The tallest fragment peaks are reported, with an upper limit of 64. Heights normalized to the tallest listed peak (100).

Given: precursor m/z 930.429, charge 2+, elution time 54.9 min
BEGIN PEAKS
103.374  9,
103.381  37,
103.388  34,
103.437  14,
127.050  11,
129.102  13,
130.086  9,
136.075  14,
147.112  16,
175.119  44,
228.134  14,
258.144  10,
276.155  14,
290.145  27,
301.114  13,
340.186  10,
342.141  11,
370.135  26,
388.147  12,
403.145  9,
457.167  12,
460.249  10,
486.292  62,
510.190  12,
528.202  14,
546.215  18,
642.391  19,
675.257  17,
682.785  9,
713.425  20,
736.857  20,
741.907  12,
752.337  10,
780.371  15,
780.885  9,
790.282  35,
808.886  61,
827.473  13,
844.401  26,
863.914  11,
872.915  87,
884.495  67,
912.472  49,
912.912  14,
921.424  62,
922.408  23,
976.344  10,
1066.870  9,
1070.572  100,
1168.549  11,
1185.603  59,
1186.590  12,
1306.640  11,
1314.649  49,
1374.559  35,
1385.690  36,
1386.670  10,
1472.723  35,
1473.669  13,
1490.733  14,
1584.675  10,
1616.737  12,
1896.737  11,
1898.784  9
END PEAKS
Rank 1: N[Deamidated]GAGSSAEDWGNARPLEK (99%)
Elemental formula: C77H118N24O30 | Intensity explained: 67% | Bond coverage: 16 of 17 | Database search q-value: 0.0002
Explained peaks:
- 147.112: y1
- 276.155: y2
- 486.292: y4
- 642.391: y5
- 713.425: y6
- 827.473: y7
- 884.495: y8
- 1070.572: y9
- 1185.603: y10
- 1314.649: y11
- 1385.690: y12
- 1472.723: y13
- 736.857: y13++
- 780.371: y14++
- 808.886: y15++
- 844.401: y16++
- 872.915: y17++
- 301.114: b4
- 388.147: b5
- 546.215: b7
- 675.257: b8
- 790.282: b9
- 1374.559: b14
- 129.102: y1-H2O
- 130.086: y1-NH3
- 258.144: y2-H2O
- 863.914: y17-H2O++
- 370.135: b5-H2O
- 457.167: b6-H2O
- 528.202: b7-H2O
- 921.424: parent-H2O++
- 340.186: int PLE
- 403.145: int SAED

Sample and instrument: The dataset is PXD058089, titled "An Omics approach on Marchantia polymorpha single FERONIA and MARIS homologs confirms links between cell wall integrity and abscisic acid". The sample originates from Marchantia polymorpha. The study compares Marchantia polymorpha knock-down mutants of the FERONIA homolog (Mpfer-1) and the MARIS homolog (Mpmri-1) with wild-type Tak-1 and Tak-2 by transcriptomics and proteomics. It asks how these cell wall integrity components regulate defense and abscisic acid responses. Experimental condition: run type: fraction series; material: thallus with rhizoids; pooled conditions: Tak-1, Tak-2, Mpfer-1, Mpmri-1; extract: strong cation exchange fractionation; fraction: SCX fraction 5. Protein digestion was performed with trypsin. Instrument used: Q Exactive Plus. Fragmentation used: HCD.